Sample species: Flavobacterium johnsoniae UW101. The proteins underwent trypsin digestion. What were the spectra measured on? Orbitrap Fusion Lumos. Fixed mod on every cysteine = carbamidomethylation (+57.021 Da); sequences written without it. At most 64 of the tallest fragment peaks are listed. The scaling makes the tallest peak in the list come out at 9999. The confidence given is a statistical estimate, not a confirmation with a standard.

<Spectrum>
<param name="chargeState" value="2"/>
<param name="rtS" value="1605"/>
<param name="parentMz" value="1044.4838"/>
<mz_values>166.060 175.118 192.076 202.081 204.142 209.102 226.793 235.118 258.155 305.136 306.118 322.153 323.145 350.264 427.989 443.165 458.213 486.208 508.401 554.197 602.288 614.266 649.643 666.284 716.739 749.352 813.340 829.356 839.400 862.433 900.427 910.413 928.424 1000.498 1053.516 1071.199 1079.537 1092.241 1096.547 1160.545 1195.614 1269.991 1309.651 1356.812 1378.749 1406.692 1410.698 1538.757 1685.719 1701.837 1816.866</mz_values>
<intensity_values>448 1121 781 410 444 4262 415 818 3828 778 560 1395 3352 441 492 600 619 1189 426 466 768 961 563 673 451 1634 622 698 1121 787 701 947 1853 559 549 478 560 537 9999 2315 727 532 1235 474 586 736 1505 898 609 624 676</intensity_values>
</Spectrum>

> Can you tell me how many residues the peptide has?
The peptide has 18 residues.

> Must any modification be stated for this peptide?
Yep: oxidation on M17.

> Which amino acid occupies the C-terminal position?
The residue is arginine (R).

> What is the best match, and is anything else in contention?
1. AHNYQTNVPHIFTAGDM(+15.99)R (prob. 99%)

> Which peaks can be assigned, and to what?
175.118 → y1
209.102 → b2
258.155 → y2-CH4SO
305.136 → b3-H2O
306.118 → b3-NH3
322.153 → y2
323.145 → b3
458.213 → a4
486.208 → b4
602.288 → y6-CH4SO
614.266 → b5
666.284 → y6
749.352 → y7-CH4SO
829.356 → b7
862.433 → y8-CH4SO
900.427 → a8
910.413 → b8-H2O
928.424 → b8
1096.547 → y10-CH4SO
1160.545 → y10
1195.614 → y11-CH4SO
1309.651 → y12-CH4SO
1410.698 → y13-CH4SO
1538.757 → y14-CH4SO

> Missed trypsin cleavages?
No missed cleavages.

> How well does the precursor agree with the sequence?
The calculated value is m/z 1044.4894, and the resulting error is -5.4 ppm.